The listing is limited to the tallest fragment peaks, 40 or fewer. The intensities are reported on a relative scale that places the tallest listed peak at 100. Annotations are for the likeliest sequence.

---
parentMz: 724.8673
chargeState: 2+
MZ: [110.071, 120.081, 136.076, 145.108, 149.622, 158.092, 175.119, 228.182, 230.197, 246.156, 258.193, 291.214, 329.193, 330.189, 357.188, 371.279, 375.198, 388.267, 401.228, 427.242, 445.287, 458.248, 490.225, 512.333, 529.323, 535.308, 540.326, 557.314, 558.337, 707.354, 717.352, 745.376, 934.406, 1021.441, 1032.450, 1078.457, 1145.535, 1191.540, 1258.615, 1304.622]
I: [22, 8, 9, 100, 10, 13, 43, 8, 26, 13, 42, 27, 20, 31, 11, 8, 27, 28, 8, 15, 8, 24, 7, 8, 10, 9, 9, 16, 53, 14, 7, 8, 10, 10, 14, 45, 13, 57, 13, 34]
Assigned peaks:
145.108	tag ion
158.092	y1-NH3
175.119	y1
230.197	a1
246.156	y2
258.193	b1
357.188	y3-H2O
371.279	b2
375.198	y3
490.225	y4
717.352	y6
934.406	y8
1021.441	y9
1078.457	y10
1191.540	y11
Possible identities:
  [+144.1021]-IIGSGC[+57.0215]NLDT[+27.9949]AR, 90%
Formula: C56[13C]3H101N18[15N]O21S | Mass error: -0.7 ppm | Cleavages seen: 9 of 11 | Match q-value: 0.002 | From protein: L-lactate dehydrogenase (Ldhal6b, Q8BVP2) | Residues: 208-219 | Precursor neutral mass: 1447.720 Da | Order taken from the database: G5-C6, N7-L8

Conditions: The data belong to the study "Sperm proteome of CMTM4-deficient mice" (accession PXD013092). Sampled organism(s): Mus musculus. Recorded for this sample: material: sperm; itraq mix: Cmtm4 knockout and wild type. Digestion enzyme: trypsin. The measurements were made on Q Exactive.